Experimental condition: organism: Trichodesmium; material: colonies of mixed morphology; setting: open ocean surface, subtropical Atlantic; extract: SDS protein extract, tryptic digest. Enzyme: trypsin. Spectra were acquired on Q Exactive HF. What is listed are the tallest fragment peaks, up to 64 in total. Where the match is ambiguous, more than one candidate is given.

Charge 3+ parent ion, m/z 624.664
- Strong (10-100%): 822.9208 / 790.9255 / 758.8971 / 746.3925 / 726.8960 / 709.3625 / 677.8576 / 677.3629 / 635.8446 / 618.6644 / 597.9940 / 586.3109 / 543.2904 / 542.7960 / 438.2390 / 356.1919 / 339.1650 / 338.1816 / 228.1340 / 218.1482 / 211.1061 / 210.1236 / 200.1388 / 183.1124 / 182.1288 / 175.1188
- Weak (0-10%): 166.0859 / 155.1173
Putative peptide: QVQVM[+15.9949]VSGPGAGRETAIR
Assignment confidence: 0.90
Chemical formula: C77H134N26O26S
Cleavages seen: 7 of 17
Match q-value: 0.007
Residues whose order the peaks leave open: Q1-V2, G8-I17
Labelled peaks: y1 175.1188, a2 200.1388, b2-H2O 210.1236, b2-NH3 211.1061, b2 228.1340, b3-H2O 338.1816, b3-NH3 339.1650, b3 356.1919, y11²⁺ 542.7960, y12²⁺ 586.3109, precursor-H2O³⁺ 618.6644, y13²⁺ 635.8446, y14-CH4SO²⁺ 677.3629, y14²⁺ 709.3625, y15-CH4SO²⁺ 726.8960, y15²⁺ 758.8971, y16-CH4SO²⁺ 790.9255, y16²⁺ 822.9208